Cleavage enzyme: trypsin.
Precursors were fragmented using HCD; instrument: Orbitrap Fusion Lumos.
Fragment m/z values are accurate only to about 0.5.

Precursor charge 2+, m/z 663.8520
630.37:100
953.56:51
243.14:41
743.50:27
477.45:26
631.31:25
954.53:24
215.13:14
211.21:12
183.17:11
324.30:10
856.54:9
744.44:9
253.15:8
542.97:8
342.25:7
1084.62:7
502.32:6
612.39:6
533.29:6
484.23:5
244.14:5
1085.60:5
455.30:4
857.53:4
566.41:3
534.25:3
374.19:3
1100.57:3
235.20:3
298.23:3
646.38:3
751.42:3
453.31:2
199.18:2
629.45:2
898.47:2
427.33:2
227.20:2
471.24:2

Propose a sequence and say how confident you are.
LEMPILPPSSDK
Estimated probability: 99%
Alternative assignments: none close

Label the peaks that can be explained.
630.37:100 y6
953.56:51 y9
243.14:41 b2
743.50:27 y7
477.45:26 y9++
631.31:25 y6 M+1
954.53:24 y9 M+1
215.13:14 a2
211.21:12 unassigned
183.17:11 unassigned
324.30:10 unassigned
856.54:9 y8
744.44:9 y7 M+1
253.15:8 unassigned
542.97:8 y10++
342.25:7 unassigned
1084.62:7 y10
502.32:6 unassigned
612.39:6 y6-H2O
533.29:6 y5
484.23:5 unassigned
244.14:5 unassigned
1085.60:5 y10 M+1
455.30:4 unassigned
857.53:4 y8 M+1
566.41:3 b5-H2O
534.25:3 unassigned
374.19:3 b3
1100.57:3 unassigned
235.20:3 unassigned
298.23:3 unassigned
646.38:3 unassigned
751.42:3 unassigned
453.31:2 b4-H2O
199.18:2 unassigned
629.45:2 unassigned
898.47:2 unassigned
427.33:2 unassigned
227.20:2 unassigned
471.24:2 b4

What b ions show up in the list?
b2, b3 and b4.